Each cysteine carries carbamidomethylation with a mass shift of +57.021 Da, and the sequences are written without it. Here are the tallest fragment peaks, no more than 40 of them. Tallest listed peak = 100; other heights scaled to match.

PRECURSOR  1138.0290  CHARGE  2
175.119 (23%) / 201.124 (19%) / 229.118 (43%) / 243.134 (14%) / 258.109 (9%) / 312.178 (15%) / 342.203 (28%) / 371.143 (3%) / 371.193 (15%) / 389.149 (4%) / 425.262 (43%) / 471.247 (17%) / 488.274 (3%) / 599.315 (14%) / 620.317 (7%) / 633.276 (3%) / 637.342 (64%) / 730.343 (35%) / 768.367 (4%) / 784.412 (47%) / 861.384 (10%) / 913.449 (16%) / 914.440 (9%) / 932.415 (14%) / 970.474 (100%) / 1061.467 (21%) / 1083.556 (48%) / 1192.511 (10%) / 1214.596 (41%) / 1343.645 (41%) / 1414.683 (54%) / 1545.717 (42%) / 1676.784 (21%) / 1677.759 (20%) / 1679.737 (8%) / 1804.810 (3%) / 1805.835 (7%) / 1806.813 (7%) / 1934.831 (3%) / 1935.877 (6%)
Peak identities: y1+ +R (175.119), y2+ +H (312.178), y3+ +L (425.262), y5+ +PD (637.342), y6+ +F (784.412), y7+ +E (913.449), y8+ +G (970.474), y9+ +I (1083.556), y10+ +M (1214.596), y11+ +E (1343.645), y12+ +A (1414.683), y13+ +M (1545.717), y15+ +QM (1804.810), b2+ +DL (229.118), b3+ +L (342.203), b4+ +E (471.247), b6+ +QM (730.343), b7+ +M (861.384), b8+ +A (932.415), b9+ +E (1061.467), b10+ +M (1192.511), y5-NH3+ (620.317), a2+ (201.124), internal LE (243.134), internal EQ (258.109), internal LEQ (371.193), internal EQM (389.149)
Likeliest peptide: DLLEQMMAEMIGEFPDLHR
ID confidence: very strong
Modified residues: none; Calculated monoisotopic mass: 2274.0483 Da; Precursor error: -2.1 ppm; Explained intensity: 88%; Protein match: TraB domain-containing protein (TRABD, Q9H4I3); Precursor neutral mass: 2274.043 Da; Residues whose order the peaks leave open: D1-L2, Q5-M6, P15-D16

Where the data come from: Material from Homo sapiens was analysed. The protein sample was treated with trypsin for digestion. Tandem mass spectra were obtained by HCD.